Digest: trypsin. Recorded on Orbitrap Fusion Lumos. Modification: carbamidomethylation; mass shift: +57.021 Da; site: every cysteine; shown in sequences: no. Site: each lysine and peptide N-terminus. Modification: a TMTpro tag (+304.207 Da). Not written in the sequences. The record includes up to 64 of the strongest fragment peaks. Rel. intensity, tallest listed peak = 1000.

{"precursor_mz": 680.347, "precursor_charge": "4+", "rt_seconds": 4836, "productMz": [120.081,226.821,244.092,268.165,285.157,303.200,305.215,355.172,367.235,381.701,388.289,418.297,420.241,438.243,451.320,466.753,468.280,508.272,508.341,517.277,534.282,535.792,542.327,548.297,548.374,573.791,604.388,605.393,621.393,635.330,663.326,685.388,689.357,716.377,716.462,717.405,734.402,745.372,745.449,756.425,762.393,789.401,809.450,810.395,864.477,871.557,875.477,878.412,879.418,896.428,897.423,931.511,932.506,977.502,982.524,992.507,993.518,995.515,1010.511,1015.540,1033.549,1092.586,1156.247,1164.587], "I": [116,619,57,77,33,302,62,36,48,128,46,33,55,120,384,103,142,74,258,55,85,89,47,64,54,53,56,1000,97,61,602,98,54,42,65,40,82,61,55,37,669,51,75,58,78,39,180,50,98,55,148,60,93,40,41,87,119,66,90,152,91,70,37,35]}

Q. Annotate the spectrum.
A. 605.393: y3, 762.393: b4, 663.326: b3, 451.320: y1, 303.200: y3^2, 508.341: y2, 875.477: b5, 1015.540: b7-H2O, 120.081: immonium F, 932.506: b6, 1033.549: b7, 534.282: b2, 734.402: a4, 809.450: y5, 995.515: y7, 305.215: cleaved tag, 745.372: b4-NH3, 635.330: a3, 931.511: y7-CH4SO, 244.092: int(NE), 745.449: y5-CH4SO, 420.241: b1, 977.502: y7-H2O, 1164.587: b8, 285.157: int(IGN)

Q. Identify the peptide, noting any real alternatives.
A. DNEVLGTMIGNFQGEGM[Oxidation]PGK
Confidence: 99%

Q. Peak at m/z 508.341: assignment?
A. The peak at m/z 508.341 belongs to y2, i.e. the last 2 residues (GK), charge 1+.